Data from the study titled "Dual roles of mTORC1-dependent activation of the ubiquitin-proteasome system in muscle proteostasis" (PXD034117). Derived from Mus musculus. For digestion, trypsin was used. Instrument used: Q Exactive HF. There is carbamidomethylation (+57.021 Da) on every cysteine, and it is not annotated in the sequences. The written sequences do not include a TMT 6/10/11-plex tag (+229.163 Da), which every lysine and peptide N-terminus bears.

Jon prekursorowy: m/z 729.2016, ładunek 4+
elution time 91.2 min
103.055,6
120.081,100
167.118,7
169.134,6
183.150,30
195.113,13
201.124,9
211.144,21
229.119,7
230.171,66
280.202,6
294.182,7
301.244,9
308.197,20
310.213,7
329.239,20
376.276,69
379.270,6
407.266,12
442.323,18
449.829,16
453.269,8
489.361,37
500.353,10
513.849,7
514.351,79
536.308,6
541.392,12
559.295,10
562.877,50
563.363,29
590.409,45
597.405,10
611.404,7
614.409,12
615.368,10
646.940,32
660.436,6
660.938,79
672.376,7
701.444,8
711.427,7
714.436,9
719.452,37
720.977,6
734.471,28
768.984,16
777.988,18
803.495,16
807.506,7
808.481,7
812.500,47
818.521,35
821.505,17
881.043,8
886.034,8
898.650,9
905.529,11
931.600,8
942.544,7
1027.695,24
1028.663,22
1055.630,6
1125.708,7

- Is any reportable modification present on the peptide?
  None.

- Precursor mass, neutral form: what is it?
  Computed: 2912.777 Da. Method: (m/z − 1.00728) × 4.

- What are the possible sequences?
  1. VIVKEPPVFSSFPPIVETLK	very high, 99%

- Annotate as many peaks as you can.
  {"Imm-F": 120.08, "int(PP-CO)": 167.12, "int(PI-CO)": 183.15, "int(PP)": 195.11, "int(VE-CO)": 201.12, "int(PI)": 211.14, "int(VE)": 229.12, "intact tag": 230.17, "int(PPV)": 294.18, "a1": 301.24, "int(PPI)": 308.20, "int(PIV)": 310.21, "b1": 329.24, "y1": 376.28, "int(PPIV)": 407.27, "b2": 442.32, "b4++": 449.83, "y2": 489.36, "b5++": 514.35, "int(PPIVE)": 536.31, "b3": 541.39, "b6++": 562.88, "y8++": 563.36, "y3": 590.41, "b7++": 611.40, "b8++": 660.94, "y4-H2O": 701.44, "y4": 719.45, "b9++": 734.47, "b10-H2O++": 768.98, "b10++": 777.99, "b11-H2O++": 812.50, "y5": 818.52, "b11++": 821.51, "b12-H2O++": 886.03, "b4": 898.65, "y6": 931.60, "b5": 1027.70, "y7": 1028.66, "y8": 1125.71}

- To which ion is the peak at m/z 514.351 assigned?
  The ion at m/z 514.351 is b5++, corresponding to the first 5 residues (VIVKE), charge 2+.

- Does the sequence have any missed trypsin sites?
  Total missed: 1 (after K4).

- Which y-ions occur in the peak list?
  y1, y2, y3, y4, y5, y6, y7 and y8.